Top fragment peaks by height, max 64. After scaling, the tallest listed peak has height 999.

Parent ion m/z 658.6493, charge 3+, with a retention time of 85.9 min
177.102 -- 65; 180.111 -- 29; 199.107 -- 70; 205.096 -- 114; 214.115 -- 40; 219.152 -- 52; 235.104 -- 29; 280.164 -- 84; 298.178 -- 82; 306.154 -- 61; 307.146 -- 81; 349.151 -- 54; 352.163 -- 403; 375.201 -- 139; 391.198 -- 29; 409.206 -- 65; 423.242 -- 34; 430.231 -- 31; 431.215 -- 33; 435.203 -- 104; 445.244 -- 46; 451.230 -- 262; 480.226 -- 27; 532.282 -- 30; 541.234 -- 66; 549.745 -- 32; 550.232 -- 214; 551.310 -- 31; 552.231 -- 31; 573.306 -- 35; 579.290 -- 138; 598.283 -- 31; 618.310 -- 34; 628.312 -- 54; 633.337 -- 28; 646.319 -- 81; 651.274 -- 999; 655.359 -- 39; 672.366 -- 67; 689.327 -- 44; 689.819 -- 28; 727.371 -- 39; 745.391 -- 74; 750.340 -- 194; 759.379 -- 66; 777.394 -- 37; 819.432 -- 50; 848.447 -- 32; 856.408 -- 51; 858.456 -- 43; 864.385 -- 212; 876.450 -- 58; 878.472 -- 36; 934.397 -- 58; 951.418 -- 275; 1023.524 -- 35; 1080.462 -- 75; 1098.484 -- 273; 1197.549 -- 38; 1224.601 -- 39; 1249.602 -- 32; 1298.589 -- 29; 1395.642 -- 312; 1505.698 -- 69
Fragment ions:
a2	177.102
internal-PT	199.107
b2	205.096
internal-FS	235.104
y2	306.154
internal-FSN	349.151
b3	352.163
internal-FVQ	375.201
y3	435.203
internal-PTVF	445.244
b4	451.230
y9-17(2+)	541.234
y9(2+)	549.745
y4	550.232
b5	579.290
internal-PTVFSN	646.319
y5	651.274
y12-18(2+)	689.327
y12-17(2+)	689.819
y6	750.340
b7-18	759.379
b7	777.394
b8-18	858.456
y7	864.385
b8	876.450
y8-17	934.397
y8	951.418
b9	1023.524
y9-18	1080.462
y9	1098.484
y10	1197.549
b11	1224.601
y11	1298.589
y12	1395.642
y13-18	1505.698
Peptide: GFFVQPTVFSNVTDEMR
Confidence in the match: 0.99
PTMs: none; Formula: C89H132N22O27S; Calculated mass: 1972.9353 Da; Intensity explained: 79%; Cleavages seen: 14 of 16; Observed mass: 1972.926 Da; Residues the ladder does not order: G1-F2, M16-R17

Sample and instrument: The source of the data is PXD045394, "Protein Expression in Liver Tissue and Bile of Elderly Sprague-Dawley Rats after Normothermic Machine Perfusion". Sample source (organism): Rattus norvegicus. Liver tissue homogenized and lyophilized; bile after 6 h perfusion; FASP digestion and desalting; nanoHPLC (UltiMate 3000) coupled to ESI-QTOF Impact II; ProteinScape label-free quantification, emPAI for bile. Recorded for this sample: strain: Sprague-Dawley; material: liver tissue. Digestion of the proteins employed trypsin. The instrument was impact II.